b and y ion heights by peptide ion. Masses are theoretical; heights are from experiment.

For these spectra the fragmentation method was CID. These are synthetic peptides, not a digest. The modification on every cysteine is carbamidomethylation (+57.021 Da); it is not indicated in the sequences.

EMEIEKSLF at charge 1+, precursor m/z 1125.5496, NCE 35
390.1329 2 b3+
494.2973 1 y4+
503.2170 1 b4+
632.2596 9 b5+
847.3866 29 b7+
865.4666 2 y7+
960.4706 100 b8+

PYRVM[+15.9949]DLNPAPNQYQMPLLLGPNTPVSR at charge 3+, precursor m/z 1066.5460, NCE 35
417.2245 1 b3+
458.2722 6 y4+
503.2448 2 b8++
551.7711 2 b9++
559.3198 2 y5+
587.2897 2 b10++
632.3746 8 y12++
663.3283 3 b5+
673.3628 1 y6+
697.8948 3 y13++
756.8668 4 b13++
761.9241 5 y14++
770.4155 35 y7+
778.3552 6 b6+
827.4370 100 y8+
838.3985 8 b14++
891.4393 9 b7+
902.4278 16 b15++
940.5211 38 y9+
967.9480 50 b16++
1005.4822 32 b8+
1013.0330 53 y18++
1016.4744 4 b17++
1048.5515 5 y19++
1053.6051 11 y10+
1073.0165 4 b18++
1097.0779 29 y20++
1102.5350 3 b9+
1129.5585 29 b19++
1154.0994 17 y21++
1166.6892 3 y11+
1173.5721 38 b10+
1186.1005 58 b20++
1214.6112 23 b21++
1263.7419 67 y12+
1268.1549 1 y23++
1320.1591 2 b23++
1370.6829 5 b24++
1384.6678 2 b12+
1394.7825 16 y13+
1468.7435 4 b26++
1469.2573 2 y26++
1512.7263 4 b13+
1522.8411 7 y14+
1675.7897 2 b14+
1685.9043 4 y15+
1803.8483 2 b15+
1934.8888 5 b16+

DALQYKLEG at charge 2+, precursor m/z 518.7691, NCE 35
187.0713 11 b2+
205.0819 3 y2+
300.1554 19 b3+
318.1660 4 y3+
360.1898 2 b6++
369.1951 2 y6++
416.7318 8 b7++
425.7371 26 y7++
428.2140 14 b4+
446.2609 12 y4+
461.2556 4 y8++
481.2531 100 b8++
591.2773 17 b5+
609.3243 47 y5+
719.3723 9 b6+
737.3828 34 y6+
832.4564 22 b7+
850.4669 6 y7+
961.4989 2 b8+

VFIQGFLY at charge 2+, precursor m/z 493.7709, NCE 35
182.0812 65 y1+
247.1441 34 b2+
295.1652 81 y2+
360.2282 50 b3+
442.2336 12 y3+
488.2867 3 b4+
499.2551 8 y4+
545.3082 7 b5+
627.3137 26 y5+
692.3766 82 b6+
740.3978 3 y6+
805.4607 100 b7+
887.4662 1 y7+

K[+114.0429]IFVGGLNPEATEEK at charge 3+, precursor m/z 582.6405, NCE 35
276.1554 7 y2+
356.2292 9 b2+
358.7081 1 b6++
402.1927 100 y7++
405.1980 3 y3+
415.2502 16 b7++
459.2142 45 y8++
472.2716 93 b8++
503.2976 4 b3+
506.2457 8 y4+
515.7562 2 y9++
520.7980 6 b9++
544.2669 4 y10++
572.7776 9 y11++
577.2828 4 y5+
602.3660 9 b4+
620.8379 6 b11++
622.3119 3 y12++
659.3875 5 b5+
671.3617 3 b12++
695.8461 9 y13++
706.3254 6 y6+
716.4090 18 b6+
735.8830 3 b13++
752.3881 5 y14++
800.4043 1 b14++
803.3781 99 y7+
829.4930 31 b7+
917.4211 11 y8+
943.5359 31 b8+

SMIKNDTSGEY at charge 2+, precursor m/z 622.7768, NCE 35
182.0812 9 y1+
219.0798 19 b2+
311.1237 3 y2+
332.1638 14 b3+
368.1452 5 y3+
455.1772 12 y4+
460.2588 6 b4+
467.7186 3 b9++
513.7405 23 y9++
532.2399 100 b10++
556.2249 8 y5+
574.3018 3 b5+
579.2608 2 y10++
671.2519 2 y6+
689.3287 10 b6+
785.2948 13 y7+
790.3763 15 b7+
877.4084 23 b8+
913.3898 36 y8+
934.4299 10 b9+
1026.4739 36 y9+
1063.4724 50 b10+

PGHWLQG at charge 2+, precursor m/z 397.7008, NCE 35
159.0946 1 immonium W
204.0979 15 y2+
292.1404 15 b3+
296.1555 7 b5++
317.1819 10 y3+
360.1848 100 b6++
478.2197 18 b4+
503.2613 9 y4+
591.3038 33 b5+

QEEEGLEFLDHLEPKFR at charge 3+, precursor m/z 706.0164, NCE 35
258.1085 2 b2+
274.1712 6 y4++
322.1874 2 y2+
387.1510 1 b3+
395.2345 2 y6++
450.2823 1 y3+
463.7640 35 y7++
521.2775 13 y8++
547.3351 35 y4+
577.8195 20 y9++
651.3537 65 y10++
676.3777 20 y5+
686.2991 2 b6+
715.8750 63 y11++
772.4170 21 y12++
785.3570 1 b13++
789.4617 10 y6+
800.9277 100 y13++
833.8834 1 b14++
865.4490 36 y14++
926.5207 7 y7+
929.9703 52 y15++
962.4102 2 b8+
971.4651 2 b16++
1041.5476 3 y8+

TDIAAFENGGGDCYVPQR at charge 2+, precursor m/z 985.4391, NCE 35
400.2303 100 y3+
401.2031 22 b4+
472.2402 2 b5+
499.2987 14 y4+
619.3086 3 b6+
662.3621 3 y5+
748.3512 6 b7+
749.8226 2 y13++
820.8597 3 y15++
822.3927 7 y6+
862.3941 5 b8+
877.4017 3 y16++
919.4156 4 b9+
934.9152 1 y17++
937.4196 4 y7+
976.4371 8 b10+
994.4411 4 y8+
1033.4585 2 b11+
1051.4625 4 y9+
1108.4840 12 y10+
1148.4855 4 b12+
1222.5270 11 y11+
1308.5161 1 b13+
1351.5696 10 y12+
1471.5795 10 b14+
1498.6379 8 y13+
1569.6750 4 y14+
1570.6478 100 b15+
1795.7592 2 b17+

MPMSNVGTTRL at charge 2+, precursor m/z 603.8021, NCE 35
229.1005 2 b2+
360.1410 5 b3+
389.2507 4 y3+
489.7555 11 y9++
490.2984 7 y4+
538.2548 100 b10++
547.3198 46 y5+
561.2159 4 b5+
646.3882 8 y6+
660.2844 7 b6+
760.4312 5 y7+
847.4632 14 y8+
919.4012 8 b9+
978.5037 12 y9+
1075.5023 5 b10+

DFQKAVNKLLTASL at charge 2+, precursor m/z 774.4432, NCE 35
219.1339 3 y2+
263.1026 10 b2+
290.1711 2 y3+
373.2445 17 y7++
391.1612 30 b3+
430.2660 1 y8++
466.2534 3 b8++
504.3028 13 y5+
515.3188 6 y10++
519.2562 13 b4+
522.7955 8 b9++
579.3663 22 y11++
590.2933 38 b5+
617.3868 10 y6+
629.8613 14 b11++
643.3956 28 y12++
665.3799 66 b12++
689.3617 73 b6+
708.8959 73 b13++
716.9297 68 y13++
745.4818 19 y7+
803.4046 22 b7+
859.5247 46 y8+
931.4996 22 b8+
958.5931 41 y9+
1029.6302 62 y10+
1044.5836 35 b9+
1157.6677 100 b10+
1258.7155 8 b11+
1285.7838 2 y12+
1329.7526 5 b12+

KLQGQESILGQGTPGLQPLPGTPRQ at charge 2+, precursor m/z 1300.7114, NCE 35
400.2303 7 y3+
501.2780 1 y4+
555.3250 3 b5+
558.2994 3 y5+
620.3383 1 b12++
655.3522 73 y6+
684.3675 8 b6+
719.3884 3 b14++
768.4363 3 y7+
771.3995 4 b7+
865.4890 88 y8+
868.4705 4 b17++
884.4836 14 b8+
993.5476 23 y9+
997.5677 25 b9+
1054.5891 8 b10+
1101.0999 3 b22++
1106.6317 5 y10+
1116.0925 3 y22++
1149.6262 1 b23++
1163.6531 8 y11+
1182.6477 22 b11+
1236.6639 5 y24++
1239.6692 7 b12+
1260.7059 100 y12+